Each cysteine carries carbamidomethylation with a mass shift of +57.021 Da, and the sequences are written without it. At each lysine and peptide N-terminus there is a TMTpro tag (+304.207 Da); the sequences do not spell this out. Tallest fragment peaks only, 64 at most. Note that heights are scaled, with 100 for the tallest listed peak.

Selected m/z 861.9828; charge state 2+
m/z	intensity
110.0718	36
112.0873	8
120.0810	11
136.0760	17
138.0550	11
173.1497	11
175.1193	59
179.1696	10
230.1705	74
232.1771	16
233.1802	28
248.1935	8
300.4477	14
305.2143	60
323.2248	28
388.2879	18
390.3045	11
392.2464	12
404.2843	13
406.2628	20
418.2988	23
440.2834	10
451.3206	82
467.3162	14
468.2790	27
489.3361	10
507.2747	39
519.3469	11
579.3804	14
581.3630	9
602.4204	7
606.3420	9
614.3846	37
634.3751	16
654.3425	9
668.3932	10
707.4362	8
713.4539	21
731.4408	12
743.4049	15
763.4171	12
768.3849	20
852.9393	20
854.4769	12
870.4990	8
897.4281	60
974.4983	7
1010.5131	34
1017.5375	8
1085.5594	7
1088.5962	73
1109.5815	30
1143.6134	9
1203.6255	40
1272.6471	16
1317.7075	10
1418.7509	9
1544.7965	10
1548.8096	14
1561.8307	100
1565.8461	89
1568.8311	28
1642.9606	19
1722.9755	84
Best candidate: SDFNEIVYK
Match confidence: 99%
Mods: only the fixed ones | Precursor error: +1.5 ppm | Share of listed intensity explained: 29% | Backbone bonds with an ion: 8 of 8 | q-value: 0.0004 | Observed mass: 1721.951 Da
Ions assigned:
451.3206	y1
614.3846	y2
713.4539	y3
392.2464	b1
507.2747	b2
654.3425	b3
768.3849	b4
897.4281	b5
1010.5131	b6
1109.5815	b7
1272.6471	b8
120.0810	immonium F
136.0760	immonium Y
305.2143	intact tag

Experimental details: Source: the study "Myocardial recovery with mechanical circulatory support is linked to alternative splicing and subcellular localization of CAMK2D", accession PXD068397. Sample organism: Homo sapiens. Protease for the digest: trypsin. These spectra were measured on Q Exactive HF-X. These are deconvoluted peaks, so an ion of higher charge, the precursor included, can appear at its 1+ m/z.